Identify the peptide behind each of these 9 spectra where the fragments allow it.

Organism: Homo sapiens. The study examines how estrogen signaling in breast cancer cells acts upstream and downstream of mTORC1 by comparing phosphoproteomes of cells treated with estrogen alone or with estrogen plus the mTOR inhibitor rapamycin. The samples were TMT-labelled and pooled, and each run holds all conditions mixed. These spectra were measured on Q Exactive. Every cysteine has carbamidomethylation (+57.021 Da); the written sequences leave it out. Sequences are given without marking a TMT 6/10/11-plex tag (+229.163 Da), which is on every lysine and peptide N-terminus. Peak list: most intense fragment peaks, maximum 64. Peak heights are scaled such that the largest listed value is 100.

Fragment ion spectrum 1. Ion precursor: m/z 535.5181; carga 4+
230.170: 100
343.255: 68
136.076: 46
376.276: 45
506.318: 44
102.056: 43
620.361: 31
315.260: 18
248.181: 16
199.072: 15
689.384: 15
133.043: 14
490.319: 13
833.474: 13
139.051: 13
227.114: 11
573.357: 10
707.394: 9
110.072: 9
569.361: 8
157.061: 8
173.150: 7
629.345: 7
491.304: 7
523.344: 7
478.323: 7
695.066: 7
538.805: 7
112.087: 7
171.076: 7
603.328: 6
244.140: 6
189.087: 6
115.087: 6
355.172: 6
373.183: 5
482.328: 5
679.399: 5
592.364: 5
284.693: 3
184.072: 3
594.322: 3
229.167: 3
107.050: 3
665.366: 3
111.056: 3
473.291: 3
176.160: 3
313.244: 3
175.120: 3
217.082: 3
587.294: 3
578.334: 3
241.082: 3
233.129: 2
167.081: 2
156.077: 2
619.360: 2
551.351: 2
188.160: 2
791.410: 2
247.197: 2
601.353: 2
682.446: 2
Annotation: 102.056 (imm(E)); 112.087 (imm(R-17)); 136.076 (imm(Y)); 189.087 (internal-SE-28); 199.072 (internal-SE-18); 217.082 (internal-SE); 230.170 (cleaved tag); 244.140 (internal-SR); 315.260 (a1); 343.255 (b1); 355.172 (internal-ESR-18); 373.183 (internal-ESR); 376.276 (y1); 473.291 (y2-17); 478.323 (a2); 490.319 (y2); 506.318 (b2); 538.805 (y7-98^2); 573.357 (y3-98); 592.364 (a3); 620.361 (b3); 679.399 (a4); 689.384 (b4-18); 707.394 (b4); 833.474 (y5-98)
Peptide call: LYNSEESRPYT(+79.97)NK [highly likely, 90%] or LYNSEES(+79.97)RPYTNK [less likely, 5%]
The site of the modification is ambiguous.
Mods: phosphorylation on T11
Monoisotopic mass: 2138.0451 Da
Protein match: Cyclin-dependent kinase 12 (CDK12, Q9NYV4)
Taxon: Homo sapiens
Observed mass: 2138.043 Da

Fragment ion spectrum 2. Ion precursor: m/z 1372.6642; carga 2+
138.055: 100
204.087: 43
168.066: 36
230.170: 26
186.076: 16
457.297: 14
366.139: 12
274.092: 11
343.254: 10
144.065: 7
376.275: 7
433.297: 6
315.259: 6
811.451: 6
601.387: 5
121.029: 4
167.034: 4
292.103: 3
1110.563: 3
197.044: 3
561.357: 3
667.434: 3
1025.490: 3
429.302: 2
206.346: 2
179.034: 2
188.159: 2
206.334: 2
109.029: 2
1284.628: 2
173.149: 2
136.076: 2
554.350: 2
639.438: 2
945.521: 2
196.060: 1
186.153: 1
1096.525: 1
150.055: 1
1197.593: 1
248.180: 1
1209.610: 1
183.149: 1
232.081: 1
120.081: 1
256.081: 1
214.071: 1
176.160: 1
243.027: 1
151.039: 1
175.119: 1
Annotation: 136.076 (imm(Y)); 230.170 (cleaved tag); 315.259 (a1); 343.254 (b1); 376.275 (y1); 429.302 (a2); 433.297 (y2); 457.297 (b2); 554.350 (b3); 561.357 (y3); 639.438 (a4); 667.434 (b4); 811.451 (y5); 1025.490 (b6); 1096.525 (b7); 1110.563 (y8); 1197.593 (y9); 1209.610 (b8); 1284.628 (y10)
Peptide call: INPIY(+79.97)DALSYSSPSDSYQGK selected as M+1 [almost certain, 98%]
Mods: phosphorylation on Y5
Monoisotopic mass: 2742.3195 Da
Protein match: Nectin-2 (NECTIN2, Q92692)
Taxon: Homo sapiens
Observed mass: 2743.314 Da (M+1 peak)

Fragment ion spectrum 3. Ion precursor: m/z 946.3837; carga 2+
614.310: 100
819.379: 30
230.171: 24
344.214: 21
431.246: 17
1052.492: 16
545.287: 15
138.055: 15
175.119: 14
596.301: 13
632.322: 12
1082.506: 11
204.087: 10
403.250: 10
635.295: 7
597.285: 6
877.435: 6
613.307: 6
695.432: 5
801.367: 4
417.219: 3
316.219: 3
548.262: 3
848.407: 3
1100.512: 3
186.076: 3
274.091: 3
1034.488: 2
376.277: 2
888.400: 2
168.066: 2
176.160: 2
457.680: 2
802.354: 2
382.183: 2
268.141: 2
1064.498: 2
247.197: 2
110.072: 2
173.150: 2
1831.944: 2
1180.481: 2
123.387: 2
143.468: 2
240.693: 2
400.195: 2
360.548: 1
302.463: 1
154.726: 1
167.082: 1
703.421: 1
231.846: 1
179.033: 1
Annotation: 175.119 (y1); 230.171 (cleaved tag); 316.219 (a1); 344.214 (b1); 400.195 (y3-17); 403.250 (a2); 417.219 (y3); 431.246 (b2); 545.287 (b3); 548.262 (y4); 614.310 (b4-98); 635.295 (y5); 801.367 (y7-18); 802.354 (y7-17); 819.379 (y7); 1082.506 (y10-98); 1180.481 (y10)
Peptide call: NSNS(+79.97)PPS(+79.97)PSSMNQR [almost certain, 98%]
Mods: phosphorylation on S4 and phosphorylation on S7
Monoisotopic mass: 1890.7535 Da
Protein match: Interferon regulatory factor 2-binding protein 2 (IRF2BP2, Q7Z5L9)
Taxon: Homo sapiens
Observed mass: 1890.753 Da

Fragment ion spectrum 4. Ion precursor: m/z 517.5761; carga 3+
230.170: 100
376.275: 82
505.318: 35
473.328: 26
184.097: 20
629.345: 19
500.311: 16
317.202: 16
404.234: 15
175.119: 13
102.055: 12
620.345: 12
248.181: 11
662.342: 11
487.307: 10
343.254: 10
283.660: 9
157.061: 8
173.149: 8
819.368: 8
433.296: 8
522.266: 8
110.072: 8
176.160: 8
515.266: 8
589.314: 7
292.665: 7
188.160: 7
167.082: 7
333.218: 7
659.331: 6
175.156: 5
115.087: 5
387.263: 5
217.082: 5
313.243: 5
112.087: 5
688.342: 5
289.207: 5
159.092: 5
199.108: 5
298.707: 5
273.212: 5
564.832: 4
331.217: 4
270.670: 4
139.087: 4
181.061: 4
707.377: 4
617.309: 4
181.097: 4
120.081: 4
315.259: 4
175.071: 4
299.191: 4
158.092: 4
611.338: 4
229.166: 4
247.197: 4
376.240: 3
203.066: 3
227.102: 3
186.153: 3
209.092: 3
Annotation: 102.055 (imm(E)); 159.092 (imm(W)); 230.170 (cleaved tag); 289.207 (a1); 317.202 (b1); 376.240 (a2); 376.275 (y1); 404.234 (b2); 487.307 (y2-18); 505.318 (y2); 620.345 (y3); 659.331 (b4-98); 707.377 (y4)
Peptide call: SSWS(+79.97)SSDEK [about even, 60%] or SSWSS(+79.97)SDEK [less likely, 30%] or SSWSSS(+79.97)DEK [less likely, 5%]
The site of the modification is ambiguous.
Protein match: MYND-type zinc finger-containing chromatin reader ZMYND8 (ZMYND8, Q9ULU4)
Taxon: Homo sapiens
Observed mass: 1549.706 Da

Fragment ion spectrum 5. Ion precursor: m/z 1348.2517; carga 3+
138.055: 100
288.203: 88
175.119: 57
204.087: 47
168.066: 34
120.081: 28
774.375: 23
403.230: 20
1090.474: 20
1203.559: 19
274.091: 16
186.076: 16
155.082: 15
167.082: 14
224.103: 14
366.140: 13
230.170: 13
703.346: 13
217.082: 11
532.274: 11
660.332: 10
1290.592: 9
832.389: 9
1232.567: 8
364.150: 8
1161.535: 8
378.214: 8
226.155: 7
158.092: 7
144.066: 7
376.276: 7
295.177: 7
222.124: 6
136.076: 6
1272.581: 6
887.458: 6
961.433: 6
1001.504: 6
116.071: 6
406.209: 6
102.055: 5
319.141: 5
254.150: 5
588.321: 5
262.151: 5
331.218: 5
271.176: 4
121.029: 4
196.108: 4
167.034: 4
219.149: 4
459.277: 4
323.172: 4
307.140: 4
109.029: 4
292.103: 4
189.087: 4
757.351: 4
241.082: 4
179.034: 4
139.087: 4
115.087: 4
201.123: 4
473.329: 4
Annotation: nothing assigned
Peptide call: not identified
Observed mass: 4041.733 Da

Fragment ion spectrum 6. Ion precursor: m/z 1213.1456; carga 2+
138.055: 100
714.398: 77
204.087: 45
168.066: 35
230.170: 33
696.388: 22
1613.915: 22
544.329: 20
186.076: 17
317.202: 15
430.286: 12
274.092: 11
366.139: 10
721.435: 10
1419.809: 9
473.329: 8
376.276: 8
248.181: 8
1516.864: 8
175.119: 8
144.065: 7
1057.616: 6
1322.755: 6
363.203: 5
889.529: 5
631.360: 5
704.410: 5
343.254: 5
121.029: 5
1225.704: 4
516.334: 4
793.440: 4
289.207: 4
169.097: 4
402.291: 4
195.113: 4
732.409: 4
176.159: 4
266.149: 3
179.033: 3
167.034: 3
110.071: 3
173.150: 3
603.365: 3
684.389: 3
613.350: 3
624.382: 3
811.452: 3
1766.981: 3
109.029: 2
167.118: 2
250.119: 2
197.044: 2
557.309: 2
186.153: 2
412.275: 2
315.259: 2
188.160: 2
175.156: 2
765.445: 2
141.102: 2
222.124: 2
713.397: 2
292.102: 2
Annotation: 175.119 (y1); 230.170 (cleaved tag); 266.149 (internal-PPA); 289.207 (a1); 317.202 (b1); 363.203 (internal-PPPA); 402.291 (a2); 412.275 (b2-18); 430.286 (b2); 516.334 (a3); 544.329 (b3); 557.309 (internal-PPPPPA); 603.365 (a4); 613.350 (y13^2); 624.382 (y6); 631.360 (b4); 704.410 (y7-17); 714.398 (b5-98); 721.435 (y7); 811.452 (b6-98); 889.529 (y9); 1057.616 (y11); 1225.704 (y13); 1322.755 (y14); 1419.809 (y15); 1516.864 (y16); 1613.915 (y17)
Peptide call: SLNST(+79.97)PPPPPAPAPAPPPALAR [almost certain, 98%]
Mods: phosphorylation on T5
Monoisotopic mass: 2424.2769 Da
Protein match: Epidermal growth factor receptor kinase substrate 8-like protein 1 (EPS8L1, Q8TE68)
Taxon: Homo sapiens
Observed mass: 2424.277 Da

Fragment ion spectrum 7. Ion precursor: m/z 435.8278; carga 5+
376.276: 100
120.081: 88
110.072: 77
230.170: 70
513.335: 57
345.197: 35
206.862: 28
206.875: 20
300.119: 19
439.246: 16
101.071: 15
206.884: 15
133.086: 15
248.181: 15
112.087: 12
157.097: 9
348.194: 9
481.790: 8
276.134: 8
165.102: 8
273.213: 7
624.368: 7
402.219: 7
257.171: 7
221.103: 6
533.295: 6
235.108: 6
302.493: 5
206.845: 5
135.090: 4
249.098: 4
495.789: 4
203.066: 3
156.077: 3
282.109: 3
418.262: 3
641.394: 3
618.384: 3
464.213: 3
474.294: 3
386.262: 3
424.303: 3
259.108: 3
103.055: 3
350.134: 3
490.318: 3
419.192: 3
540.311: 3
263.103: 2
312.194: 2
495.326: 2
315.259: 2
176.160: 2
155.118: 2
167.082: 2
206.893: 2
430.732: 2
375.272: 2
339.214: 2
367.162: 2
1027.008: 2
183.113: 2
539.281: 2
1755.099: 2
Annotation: 101.071 (imm(Q)); 110.072 (imm(H)); 112.087 (imm(R-17)); 120.081 (imm(F)); 203.066 (internal-SD); 230.170 (cleaved tag); 235.108 (internal-DF-28); 257.171 (y2^2); 263.103 (internal-DF); 276.134 (internal-FQ); 282.109 (internal-PSD-18); 300.119 (internal-PSD); 345.197 (b1); 348.194 (b4^2); 350.134 (internal-SDF); 376.276 (y1); 402.219 (b2); 439.246 (b6-98^2); 495.326 (y2-18); 495.789 (b7-98^2); 513.335 (y2); 539.281 (b3); 624.368 (y3-17); 641.394 (y3)
Peptide call: DGHRIS(+79.97)LPSDFQHK [almost certain, 98%]
Mods: phosphorylation on S6
Monoisotopic mass: 2174.1039 Da
Protein match: Mitogen-activated protein kinase kinase kinase 21 (MAP3K21, Q5TCX8)
Taxon: Homo sapiens
Observed mass: 2174.103 Da

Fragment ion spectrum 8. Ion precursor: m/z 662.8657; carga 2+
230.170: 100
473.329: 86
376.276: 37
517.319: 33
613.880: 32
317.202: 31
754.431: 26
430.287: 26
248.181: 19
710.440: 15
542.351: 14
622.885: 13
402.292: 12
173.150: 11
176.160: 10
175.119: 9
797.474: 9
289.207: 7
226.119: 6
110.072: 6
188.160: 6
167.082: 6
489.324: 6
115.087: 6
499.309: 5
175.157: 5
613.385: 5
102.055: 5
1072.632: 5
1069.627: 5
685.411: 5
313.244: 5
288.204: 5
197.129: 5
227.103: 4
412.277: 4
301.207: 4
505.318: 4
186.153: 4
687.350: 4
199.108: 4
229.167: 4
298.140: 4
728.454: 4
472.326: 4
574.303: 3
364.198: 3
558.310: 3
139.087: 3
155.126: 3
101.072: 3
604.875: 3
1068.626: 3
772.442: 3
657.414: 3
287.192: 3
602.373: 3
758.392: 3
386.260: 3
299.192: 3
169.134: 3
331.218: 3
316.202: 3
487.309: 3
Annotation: nothing assigned
Peptide call: unassigned
Observed mass: 1323.717 Da

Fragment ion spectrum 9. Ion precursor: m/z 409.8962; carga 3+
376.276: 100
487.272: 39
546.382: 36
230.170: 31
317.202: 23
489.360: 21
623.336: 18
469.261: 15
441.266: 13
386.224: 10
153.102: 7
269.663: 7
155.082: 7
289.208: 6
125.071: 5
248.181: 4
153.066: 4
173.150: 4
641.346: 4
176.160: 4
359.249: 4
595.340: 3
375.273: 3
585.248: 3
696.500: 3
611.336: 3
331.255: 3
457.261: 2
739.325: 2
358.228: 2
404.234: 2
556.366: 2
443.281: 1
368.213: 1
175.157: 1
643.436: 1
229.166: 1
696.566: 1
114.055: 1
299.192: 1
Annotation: 155.082 (internal-PG); 230.170 (cleaved tag); 289.208 (a1); 317.202 (b1); 359.249 (y1-17); 376.276 (y1); 386.224 (b2-18); 404.234 (b2); 487.272 (b3-98); 489.360 (y2); 546.382 (y3); 585.248 (b3); 641.346 (b5-98); 643.436 (y4); 739.325 (b5)
Peptide call: SST(+79.97)PGLK [highly likely, 85%] or SS(+79.97)TPGLK [less likely, 15%]
The site of the modification is ambiguous.
Mods: phosphorylation on T3
Monoisotopic mass: 1226.6677 Da
Protein match: Transducin-like enhancer protein 3 (TLE3, Q04726)
Taxon: Homo sapiens
Observed mass: 1226.667 Da